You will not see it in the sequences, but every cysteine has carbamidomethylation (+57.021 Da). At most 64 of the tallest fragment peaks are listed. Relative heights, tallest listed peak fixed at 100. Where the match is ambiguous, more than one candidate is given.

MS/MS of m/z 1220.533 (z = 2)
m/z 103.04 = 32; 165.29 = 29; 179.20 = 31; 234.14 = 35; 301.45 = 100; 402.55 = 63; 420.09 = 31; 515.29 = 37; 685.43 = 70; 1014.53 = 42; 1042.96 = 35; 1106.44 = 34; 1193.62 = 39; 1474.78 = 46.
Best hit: CCQGQEQEVCFAEEGPALISK - tentative, 60%
Fragment ions:
mz,ion
234.14,y2
685.43,y7
1014.53,y10

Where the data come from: organism=Sus scrofa domesticus. The protease here was trypsin. The mass spectrometer used was Q Exactive HF, with HCD as the fragmentation method.